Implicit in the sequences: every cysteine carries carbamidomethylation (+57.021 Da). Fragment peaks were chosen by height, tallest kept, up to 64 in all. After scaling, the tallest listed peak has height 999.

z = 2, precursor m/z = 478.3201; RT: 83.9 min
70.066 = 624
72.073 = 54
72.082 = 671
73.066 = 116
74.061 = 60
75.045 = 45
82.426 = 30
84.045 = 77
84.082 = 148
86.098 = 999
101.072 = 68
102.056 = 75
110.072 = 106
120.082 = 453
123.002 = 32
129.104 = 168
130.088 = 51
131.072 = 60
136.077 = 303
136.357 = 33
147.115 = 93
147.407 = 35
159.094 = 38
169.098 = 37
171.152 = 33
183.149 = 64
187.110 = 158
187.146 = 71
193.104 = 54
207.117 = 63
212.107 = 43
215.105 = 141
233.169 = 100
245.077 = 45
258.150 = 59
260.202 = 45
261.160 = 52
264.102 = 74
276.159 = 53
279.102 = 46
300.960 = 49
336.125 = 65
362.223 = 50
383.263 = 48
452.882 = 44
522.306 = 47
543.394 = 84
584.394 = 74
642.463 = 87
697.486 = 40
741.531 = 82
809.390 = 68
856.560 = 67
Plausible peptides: {"VDVVAVILK": "probable, 90%"}
PTMs: none | Elemental formula: C45H82N10O12 | Calculated monoisotopic mass: 954.6114 Da | Intensity explained: 44% | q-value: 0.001 | Source protein: Tubulin-specific chaperone D (TBCD, Q9BTW9) | Organism: Homo sapiens | Precursor neutral mass: 954.626 Da | Termini: one end was not made by the enzyme | Residues the ladder does not order: A5-I7
Peak annotations:
- Imm-V, 72.08
- Imm-K-NH3, 84.08
- Imm-L/I, 86.10
- y1-H2O, 129.10
- y1-NH3, 130.09
- y1, 147.12
- a2, 187.11
- b2, 215.11
- y2, 260.20
- y5, 543.39
- y6, 642.46
- y7, 741.53
- y8, 856.56

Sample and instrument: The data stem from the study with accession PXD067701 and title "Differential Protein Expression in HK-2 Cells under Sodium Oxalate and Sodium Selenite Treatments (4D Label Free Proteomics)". The sample derives from Homo sapiens. Proteolysis was carried out with trypsin. How were the spectra acquired? On Q Exactive, using HCD.